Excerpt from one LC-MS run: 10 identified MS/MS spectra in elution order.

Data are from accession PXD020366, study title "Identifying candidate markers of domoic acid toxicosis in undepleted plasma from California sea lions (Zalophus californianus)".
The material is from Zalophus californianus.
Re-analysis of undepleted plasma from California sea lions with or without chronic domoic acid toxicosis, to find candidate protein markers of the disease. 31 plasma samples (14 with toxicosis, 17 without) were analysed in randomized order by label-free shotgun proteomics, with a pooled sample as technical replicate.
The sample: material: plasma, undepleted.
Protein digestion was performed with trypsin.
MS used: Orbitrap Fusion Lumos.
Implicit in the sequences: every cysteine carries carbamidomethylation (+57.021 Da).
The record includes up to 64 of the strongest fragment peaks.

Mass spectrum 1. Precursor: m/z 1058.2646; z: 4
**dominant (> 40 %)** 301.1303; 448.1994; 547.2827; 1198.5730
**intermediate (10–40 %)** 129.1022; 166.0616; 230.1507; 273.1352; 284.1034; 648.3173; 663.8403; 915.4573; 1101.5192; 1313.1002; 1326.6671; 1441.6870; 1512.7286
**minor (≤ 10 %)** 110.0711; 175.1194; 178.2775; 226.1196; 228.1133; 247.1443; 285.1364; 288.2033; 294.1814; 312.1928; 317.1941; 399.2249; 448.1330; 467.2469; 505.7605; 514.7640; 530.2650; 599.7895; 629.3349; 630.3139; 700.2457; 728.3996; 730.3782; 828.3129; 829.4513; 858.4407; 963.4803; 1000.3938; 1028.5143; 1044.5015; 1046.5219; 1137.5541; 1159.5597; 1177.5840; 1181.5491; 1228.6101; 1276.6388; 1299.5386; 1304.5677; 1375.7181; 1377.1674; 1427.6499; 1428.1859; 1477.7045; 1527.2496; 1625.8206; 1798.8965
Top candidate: YHFVTPLTSMVVTKPEDNEDQTAIADKPGEGPVDTEAAR picked at isotope +1
Assignment confidence: 98%
Cleavages seen: 22 of 38
Fragment annotation: 1198.57 is y12+, 301.13 is b2+, 448.20 is b3+, 547.28 is y5+, 915.46 is y9+, 1326.67 is y13+, 1313.10 is y25++, 273.14 is a2+, 1512.73 is y15+, 1101.52 is y11+, 648.32 is b5+, 230.15 is TK internal, 663.84 is y13++, 1441.69 is y14+, 110.07 is imm. H, 599.79 is y12++, 630.31 is b5-H2O+, 629.33 is PLTSMV internal, 175.12 is y1+, 1427.65 is y27++, 858.44 is b7+, 1028.51 is b9-H2O+, 312.19 is TPL internal, 530.27 is y5-NH3+, 700.25 is PEDNED internal, 1276.64 is b11+, 317.19 is y3+, 1304.57 is y25-NH3++, 1625.82 is y16+, 1046.52 is b9+, 294.18 is TPL-H2O internal, 1159.56 is b10-H2O+, 1181.55 is y12-NH3+, 514.76 is b9-H2O++, 1377.17 is y26++, 1177.58 is b10+, 1044.50 is y10+, 247.14 is FV internal, 1375.72 is b12+, 963.48 is y19++, 399.22 is PLTS internal, 285.14 is HF internal

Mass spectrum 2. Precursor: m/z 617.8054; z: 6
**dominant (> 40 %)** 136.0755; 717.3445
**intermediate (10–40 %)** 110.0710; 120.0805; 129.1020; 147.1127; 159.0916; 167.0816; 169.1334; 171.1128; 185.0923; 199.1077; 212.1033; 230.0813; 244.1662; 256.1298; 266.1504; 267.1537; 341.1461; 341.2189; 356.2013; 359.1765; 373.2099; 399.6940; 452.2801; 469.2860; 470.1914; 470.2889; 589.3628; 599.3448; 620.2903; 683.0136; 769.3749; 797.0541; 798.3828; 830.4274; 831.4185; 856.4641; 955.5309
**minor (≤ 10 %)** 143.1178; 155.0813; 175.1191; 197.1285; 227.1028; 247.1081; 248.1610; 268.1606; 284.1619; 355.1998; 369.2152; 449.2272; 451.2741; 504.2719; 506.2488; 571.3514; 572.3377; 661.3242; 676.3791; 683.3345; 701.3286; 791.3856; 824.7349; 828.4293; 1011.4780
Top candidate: TPGIWLLHCHVTDHIHAGMETTYTVLPNEETK picked at isotope +1
Assignment confidence: 90%
Cleavages seen: 10 of 31
Fragment annotation: 717.34 is y6+, 136.08 is imm. Y, 110.07 is imm. H, 359.18 is y6++, 171.11 is a2+, 830.43 is y7+, 129.10 is y1-H2O+, 256.13 is b3+, 620.29 is y5+, 341.22 is a4+, 199.11 is b2+, 769.37 is b20+++, 470.19 is PNEE internal, 341.15 is PNE internal, 147.11 is y1+, 159.09 is imm. W, 248.16 is y2+, 506.25 is y4+, 369.22 is b4+

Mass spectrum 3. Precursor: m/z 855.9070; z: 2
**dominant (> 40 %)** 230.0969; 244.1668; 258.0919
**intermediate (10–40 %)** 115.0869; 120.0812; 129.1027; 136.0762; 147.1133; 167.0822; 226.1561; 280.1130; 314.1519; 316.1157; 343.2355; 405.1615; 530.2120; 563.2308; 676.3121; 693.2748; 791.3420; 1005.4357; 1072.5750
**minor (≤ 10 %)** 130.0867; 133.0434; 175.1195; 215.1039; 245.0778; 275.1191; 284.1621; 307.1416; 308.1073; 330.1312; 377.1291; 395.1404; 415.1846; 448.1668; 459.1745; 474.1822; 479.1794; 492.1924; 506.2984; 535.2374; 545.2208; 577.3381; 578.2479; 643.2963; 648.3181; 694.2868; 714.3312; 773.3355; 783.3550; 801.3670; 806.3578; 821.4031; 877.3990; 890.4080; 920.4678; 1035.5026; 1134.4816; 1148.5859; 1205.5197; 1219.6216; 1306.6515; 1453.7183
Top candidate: PCFSALDVDEAYVPK
Assignment confidence: 99%
Cleavages seen: 13 of 14
Fragment annotation: 244.17 is y2+, 258.09 is b2+, 230.10 is a2+, 136.08 is imm. Y, 791.34 is b7+, 405.16 is b3+, 226.16 is y2-H2O+, 147.11 is y1+, 129.10 is y1-H2O+, 316.12 is DEA internal, 280.11 is CF-CO internal, 676.31 is b6+, 343.24 is y3+, 563.23 is b5+, 1005.44 is b9+, 120.08 is imm. F, 492.19 is b4+, 474.18 is b4-H2O+, 545.22 is b5-H2O+, 245.08 is DE internal, 133.04 is imm. C(cam), 479.18 is DEAY internal, 395.14 is CFS internal, 1035.50 is y9+, 535.24 is a5+, 890.41 is b8+, 648.32 is a6+, 1306.65 is y12+, 1205.52 is b11+, 1148.59 is y10+, 130.09 is y1-NH3+, 308.11 is CF internal, 377.13 is CFS-H2O internal, 330.13 is DVD internal, 506.30 is y4+, 415.18 is VDEA internal, 1134.48 is b10+, 459.17 is DVDE internal, 1453.72 is y13+, 821.40 is y7+, 773.34 is b7-H2O+, 215.10 is DV internal, 577.34 is y5+, 1219.62 is y11+, 920.47 is y8+

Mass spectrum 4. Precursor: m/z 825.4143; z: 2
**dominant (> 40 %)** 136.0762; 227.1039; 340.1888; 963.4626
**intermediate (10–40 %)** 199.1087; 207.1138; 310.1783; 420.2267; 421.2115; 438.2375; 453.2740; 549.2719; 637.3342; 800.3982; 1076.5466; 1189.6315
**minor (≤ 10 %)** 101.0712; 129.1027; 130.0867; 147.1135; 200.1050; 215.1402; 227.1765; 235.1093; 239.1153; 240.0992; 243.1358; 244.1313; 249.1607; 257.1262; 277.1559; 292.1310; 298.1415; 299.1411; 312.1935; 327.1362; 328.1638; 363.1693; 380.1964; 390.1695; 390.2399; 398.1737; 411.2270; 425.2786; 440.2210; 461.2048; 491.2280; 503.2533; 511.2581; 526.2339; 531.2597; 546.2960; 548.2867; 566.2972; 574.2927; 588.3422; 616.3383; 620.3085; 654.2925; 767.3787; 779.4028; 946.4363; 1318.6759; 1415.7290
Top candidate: YAPELLYYAQQYK
Assignment confidence: 99%
Cleavages seen: 11 of 12
Fragment annotation: 227.10 is PE internal, 340.19 is PEL internal, 963.46 is y7+, 136.08 is imm. Y, 199.11 is PE-CO internal, 800.40 is y6+, 1076.55 is y8+, 637.33 is y5+, 207.11 is a2+, 1189.63 is y9+, 549.27 is y4-NH3+, 421.21 is y3-NH3+, 438.24 is y3+, 453.27 is PELL internal, 310.18 is y2+, 420.23 is y3-H2O+, 566.30 is y4+, 235.11 is b2+, 1318.68 is y10+, 257.13 is QQ internal, 327.14 is YY internal, 328.16 is AQQ internal, 491.23 is YAQQ internal, 147.11 is y1+, 548.29 is y4-H2O+, 129.10 is y1-H2O+, 363.17 is YAQ internal, 298.14 is APE internal, 277.16 is LY internal, 616.34 is PELLY internal, 200.11 is AQ internal, 101.07 is imm. Q, 440.22 is LYY internal, 299.14 is YY-CO internal, 398.17 is YYA internal, 1415.73 is y11+, 411.23 is APEL internal, 526.23 is YYAQ internal, 511.26 is LYYA internal, 620.31 is y5-NH3+, 130.09 is y1-NH3+, 946.44 is y7-NH3+, 779.40 is PELLYY internal, 243.14 is EL internal, 292.13 is QY internal, 390.24 is LLY internal, 546.30 is a5+, 574.29 is b5+, 227.18 is LL internal, 249.16 is LY-CO internal, 461.20 is b4+, 215.14 is EL-CO internal

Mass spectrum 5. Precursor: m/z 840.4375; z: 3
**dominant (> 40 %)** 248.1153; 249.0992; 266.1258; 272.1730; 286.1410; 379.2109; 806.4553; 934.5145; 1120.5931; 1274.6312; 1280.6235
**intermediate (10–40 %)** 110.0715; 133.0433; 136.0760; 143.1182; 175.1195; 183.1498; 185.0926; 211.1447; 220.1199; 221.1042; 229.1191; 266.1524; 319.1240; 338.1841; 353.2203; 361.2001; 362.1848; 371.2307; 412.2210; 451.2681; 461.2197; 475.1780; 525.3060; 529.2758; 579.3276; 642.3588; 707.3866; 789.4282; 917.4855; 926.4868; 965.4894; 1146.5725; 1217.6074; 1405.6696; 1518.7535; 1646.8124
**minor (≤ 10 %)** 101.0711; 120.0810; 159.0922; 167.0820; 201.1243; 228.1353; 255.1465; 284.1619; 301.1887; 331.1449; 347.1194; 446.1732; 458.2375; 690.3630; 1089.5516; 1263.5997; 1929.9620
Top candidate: QHIPIPSVQLMGAGYHFLAGEPR picked at isotope +1
Assignment confidence: 99%
Cleavages seen: 17 of 22
Fragment annotation: 249.10 is b2-NH3+, 379.21 is b3+, 266.13 is b2+, 1274.63 is y12+, 272.17 is y2+, 248.12 is b2-H2O+, 1405.67 is y13+, 412.22 is PSVQ internal, 1146.57 is y10+, 965.49 is y18++, 183.15 is IP-CO internal, 175.12 is y1+, 789.43 is y7+, 1518.75 is y14+, 926.49 is y8+, 362.18 is b3-NH3+, 642.36 is y6+, 361.20 is b3-H2O+, 211.14 is IP internal, 136.08 is imm. Y, 529.28 is y5+, 525.31 is PSVQL internal, 1646.81 is y15+, 110.07 is imm. H, 1217.61 is y11+, 185.09 is PS internal, 266.15 is PSV-H2O internal, 120.08 is imm. F, 458.24 is y4+, 284.16 is PSV internal, 255.15 is y2-NH3+, 1089.55 is y9+, 167.08 is PS-H2O internal, 101.07 is a1+, 1929.96 is y18+, 228.14 is VQ internal

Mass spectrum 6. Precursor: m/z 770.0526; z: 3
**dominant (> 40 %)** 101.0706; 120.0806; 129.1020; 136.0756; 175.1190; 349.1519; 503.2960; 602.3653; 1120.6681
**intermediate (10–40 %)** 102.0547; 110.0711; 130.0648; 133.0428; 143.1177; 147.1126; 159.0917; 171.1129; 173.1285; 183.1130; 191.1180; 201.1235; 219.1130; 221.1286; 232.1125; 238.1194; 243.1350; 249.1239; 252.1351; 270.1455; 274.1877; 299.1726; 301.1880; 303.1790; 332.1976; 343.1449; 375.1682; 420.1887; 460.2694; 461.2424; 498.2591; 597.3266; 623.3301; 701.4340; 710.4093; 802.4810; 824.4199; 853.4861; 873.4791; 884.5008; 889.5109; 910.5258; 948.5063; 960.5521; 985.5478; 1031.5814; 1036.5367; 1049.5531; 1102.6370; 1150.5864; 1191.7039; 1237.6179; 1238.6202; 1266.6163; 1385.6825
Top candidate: AFLEVNEEGSEAAASTVVSIAGR picked at isotope +1
Assignment confidence: 90%
Other candidates: AFLEVN(+0.98)EEGSEAAASTVVSIAGR, probability 5%
Cleavages seen: 13 of 22
Fragment annotation under the best match: 602.37 is y6+, 120.08 is imm. F, 175.12 is y1+, 503.30 is y5+, 889.51 is y9+, 701.43 is y7+, 802.48 is y8+, 219.11 is b2+, 191.12 is a2+, 960.55 is y10+, 461.24 is b4+, 1031.58 is y11+, 332.20 is b3+, 303.18 is y3+, 1102.64 is y12+, 102.05 is imm. E

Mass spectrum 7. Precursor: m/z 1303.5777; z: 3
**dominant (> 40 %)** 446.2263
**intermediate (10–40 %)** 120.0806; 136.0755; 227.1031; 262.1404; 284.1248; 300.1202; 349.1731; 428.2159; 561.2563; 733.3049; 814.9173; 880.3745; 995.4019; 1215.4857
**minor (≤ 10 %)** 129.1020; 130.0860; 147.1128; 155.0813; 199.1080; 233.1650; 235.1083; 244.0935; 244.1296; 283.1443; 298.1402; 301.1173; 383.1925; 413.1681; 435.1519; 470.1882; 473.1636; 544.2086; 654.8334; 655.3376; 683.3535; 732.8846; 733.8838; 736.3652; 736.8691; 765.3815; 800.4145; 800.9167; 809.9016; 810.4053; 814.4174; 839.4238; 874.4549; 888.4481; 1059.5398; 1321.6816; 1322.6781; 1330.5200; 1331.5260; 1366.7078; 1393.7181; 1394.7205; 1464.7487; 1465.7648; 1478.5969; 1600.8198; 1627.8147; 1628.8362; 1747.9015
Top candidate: VGPEADKYRLTYAYFIGGDAGDAFDGYDFGDDPSDK picked at isotope +1
Assignment confidence: 90%
Cleavages seen: 14 of 35
Fragment annotation: 446.23 is y4+, 880.37 is y8+, 136.08 is imm. Y, 120.08 is imm. F, 1215.49 is y11+, 561.26 is y5+, 262.14 is y2+, 733.30 is y7+, 995.40 is y9+, 227.10 is PE internal, 428.22 is y4-H2O+, 349.17 is y3+, 814.92 is b14++ 13C, 300.12 is DPS internal, 284.12 is GPE internal, 129.10 is a2+, 235.11 is YA internal, 1331.53 is y12+ 13C, 814.42 is b14++, 1330.52 is y12+, 244.09 is GDA internal, 732.88 is b13++, 199.11 is PE-CO internal, 298.14 is PEA internal, 147.11 is y1+, 413.17 is PEAD internal, 1394.72 is b12+ 13C, 1393.72 is b12+, 1627.81 is b14+, 155.08 is GP internal, 435.15 is DFGD internal, 1464.75 is b13+, 301.12 is GGDA internal, 244.13 is y2-H2O+, 130.09 is y1-NH3+, 383.19 is b4+

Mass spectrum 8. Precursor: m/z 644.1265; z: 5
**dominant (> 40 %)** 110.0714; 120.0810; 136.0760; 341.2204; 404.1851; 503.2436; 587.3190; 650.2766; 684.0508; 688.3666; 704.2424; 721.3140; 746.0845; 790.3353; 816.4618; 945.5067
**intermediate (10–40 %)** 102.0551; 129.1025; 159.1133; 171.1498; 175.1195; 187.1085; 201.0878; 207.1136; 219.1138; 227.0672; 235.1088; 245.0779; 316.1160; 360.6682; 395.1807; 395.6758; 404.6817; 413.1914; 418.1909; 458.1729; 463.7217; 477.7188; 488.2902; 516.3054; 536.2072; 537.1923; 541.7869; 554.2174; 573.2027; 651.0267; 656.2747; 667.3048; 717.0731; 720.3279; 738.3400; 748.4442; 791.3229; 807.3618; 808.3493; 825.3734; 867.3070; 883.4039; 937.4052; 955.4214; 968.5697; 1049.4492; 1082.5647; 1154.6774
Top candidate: MPCAEDYLSVVLNRLCVLHEKTPVSER picked at isotope +1
Assignment confidence: 90%
Cleavages seen: 12 of 26
Fragment annotation: 746.08 is y19+++, 136.08 is imm. Y, 587.32 is y5+, 704.24 is b6+, 816.46 is y7+, 684.05 is y17+++, 945.51 is y8+, 110.07 is imm. H, 688.37 is y6+, 867.31 is b7+, 316.12 is AED internal, 573.20 is PCAED internal, 541.79 is y9++, 458.17 is PCAE internal, 717.07 is y18+++, 175.12 is y1+, 651.03 is y16+++, 1082.56 is y9+, 102.06 is imm. E

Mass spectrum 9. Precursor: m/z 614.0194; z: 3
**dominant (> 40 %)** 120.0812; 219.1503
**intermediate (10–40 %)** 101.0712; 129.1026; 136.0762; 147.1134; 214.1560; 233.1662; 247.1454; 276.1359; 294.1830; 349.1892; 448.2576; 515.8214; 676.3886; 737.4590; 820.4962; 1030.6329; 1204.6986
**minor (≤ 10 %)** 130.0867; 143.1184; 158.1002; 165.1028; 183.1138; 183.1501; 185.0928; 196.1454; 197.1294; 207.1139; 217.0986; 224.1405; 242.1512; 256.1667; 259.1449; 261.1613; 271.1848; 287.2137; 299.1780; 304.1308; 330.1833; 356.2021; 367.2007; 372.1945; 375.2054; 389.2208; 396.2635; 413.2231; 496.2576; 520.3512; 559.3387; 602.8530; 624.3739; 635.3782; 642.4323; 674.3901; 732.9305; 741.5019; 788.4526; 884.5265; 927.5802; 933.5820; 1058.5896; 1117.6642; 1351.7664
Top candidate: VFQLFSSPLGKDLLFK picked at isotope +1
Assignment confidence: 99%
Cleavages seen: 12 of 15
Fragment annotation: 120.08 is imm. F, 219.15 is a2+, 1030.63 is y9+, 515.82 is y9++, 820.50 is y7+, 276.14 is FQ internal, 294.18 is y2+, 101.07 is imm. Q, 1204.70 is y11+, 214.16 is QL-CO internal, 147.11 is y1+, 247.15 is b2+, 233.17 is LF-CO internal, 129.10 is y1-H2O+, 676.39 is y12++, 375.21 is b3+, 559.34 is y10++, 1117.66 is y10+, 242.15 is QL internal, 389.22 is FQL internal, 1351.77 is y12+, 788.45 is y14-NH3++, 635.38 is y5+, 261.16 is LF internal, 933.58 is y8+, 732.93 is y13++, 602.85 is y11++, 520.35 is y4+, 130.09 is y1-NH3+, 624.37 is PLGKDL internal, 396.26 is PLGK internal, 185.09 is SP internal

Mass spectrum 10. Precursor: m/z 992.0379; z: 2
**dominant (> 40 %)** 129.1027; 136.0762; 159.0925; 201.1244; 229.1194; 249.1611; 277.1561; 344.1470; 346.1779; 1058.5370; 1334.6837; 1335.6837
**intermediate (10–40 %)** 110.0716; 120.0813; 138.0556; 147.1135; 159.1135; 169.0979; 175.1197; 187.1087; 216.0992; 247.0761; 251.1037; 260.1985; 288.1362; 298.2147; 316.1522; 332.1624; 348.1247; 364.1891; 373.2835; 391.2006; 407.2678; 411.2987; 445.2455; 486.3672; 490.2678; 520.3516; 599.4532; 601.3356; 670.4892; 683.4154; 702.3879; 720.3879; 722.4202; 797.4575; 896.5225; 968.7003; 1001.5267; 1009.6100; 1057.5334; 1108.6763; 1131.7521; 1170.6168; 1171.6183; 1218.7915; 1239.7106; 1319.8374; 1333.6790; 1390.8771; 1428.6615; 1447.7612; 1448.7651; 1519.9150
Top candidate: DLDLNTAMVLVNYIFLK picked at isotope +1
Assignment confidence: 98%
Cleavages seen: 12 of 16
Fragment annotation: 344.15 is b3+, 201.12 is a2+, 136.08 is imm. Y, 229.12 is b2+, 129.10 is y1-H2O+, 120.08 is imm. F, 407.27 is y3+, 1009.61 is y8+, 260.20 is y2+, 147.11 is y1+, 797.46 is y6+, 316.15 is a3+, 1239.71 is y10+, 490.27 is LVNY internal, 391.20 is NYI internal, 1108.68 is y9+, 520.35 is y4+, 896.52 is y7+, 683.42 is y5+